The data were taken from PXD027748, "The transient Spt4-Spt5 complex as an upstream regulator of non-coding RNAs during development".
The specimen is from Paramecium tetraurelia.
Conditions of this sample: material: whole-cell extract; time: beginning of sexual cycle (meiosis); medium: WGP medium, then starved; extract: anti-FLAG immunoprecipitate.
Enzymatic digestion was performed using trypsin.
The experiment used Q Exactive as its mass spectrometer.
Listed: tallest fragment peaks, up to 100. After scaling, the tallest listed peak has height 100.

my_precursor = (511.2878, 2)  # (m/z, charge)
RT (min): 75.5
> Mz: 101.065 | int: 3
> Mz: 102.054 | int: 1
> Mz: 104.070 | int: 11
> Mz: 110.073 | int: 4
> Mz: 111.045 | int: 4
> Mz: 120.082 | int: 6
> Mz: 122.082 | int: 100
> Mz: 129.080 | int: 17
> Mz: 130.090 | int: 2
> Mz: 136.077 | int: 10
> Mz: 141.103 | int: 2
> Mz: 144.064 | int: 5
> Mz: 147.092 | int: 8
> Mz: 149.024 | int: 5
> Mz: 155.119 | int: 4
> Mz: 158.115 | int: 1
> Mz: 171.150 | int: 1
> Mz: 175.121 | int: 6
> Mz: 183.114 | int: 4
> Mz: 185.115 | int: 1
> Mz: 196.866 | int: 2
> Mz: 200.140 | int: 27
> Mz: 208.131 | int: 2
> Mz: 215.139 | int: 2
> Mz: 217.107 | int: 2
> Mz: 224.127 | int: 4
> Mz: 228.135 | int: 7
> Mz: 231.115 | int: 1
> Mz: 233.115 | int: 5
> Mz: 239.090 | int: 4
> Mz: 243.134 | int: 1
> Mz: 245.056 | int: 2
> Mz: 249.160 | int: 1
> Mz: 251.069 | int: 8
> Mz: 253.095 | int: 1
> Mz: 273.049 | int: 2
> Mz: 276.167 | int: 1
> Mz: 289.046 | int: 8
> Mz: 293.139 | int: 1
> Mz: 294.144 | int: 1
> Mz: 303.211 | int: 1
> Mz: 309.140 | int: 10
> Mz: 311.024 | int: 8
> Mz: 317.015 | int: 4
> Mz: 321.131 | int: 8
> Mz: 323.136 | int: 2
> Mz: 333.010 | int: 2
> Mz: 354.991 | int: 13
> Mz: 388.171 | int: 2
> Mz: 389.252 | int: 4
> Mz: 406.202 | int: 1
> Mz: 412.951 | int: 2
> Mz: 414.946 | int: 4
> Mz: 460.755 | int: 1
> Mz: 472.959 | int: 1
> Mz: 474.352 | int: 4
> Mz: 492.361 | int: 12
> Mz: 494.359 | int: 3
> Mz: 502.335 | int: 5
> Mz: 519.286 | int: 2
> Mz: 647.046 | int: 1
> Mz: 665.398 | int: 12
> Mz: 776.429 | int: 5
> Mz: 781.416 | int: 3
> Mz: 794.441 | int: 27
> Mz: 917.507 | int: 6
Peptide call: NIEYLITR (0.99)
Mods: none
Chemical formula: C46H76N12O14
Calculated mass: 1020.5604 Da
Bonds covered: 6 of 7
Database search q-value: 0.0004
Order not fixed by the main ion series: N1-I2
Peak assignments: 102.054 imm E; 136.077 imm Y; 175.121 y1; 200.140 a2; 228.135 b2; 276.167 y2; 389.252 y3; 406.202 internal IEY; 502.335 y4; 519.286 internal IEYL; 665.398 y5; 776.429 y6-H2O; 794.441 y6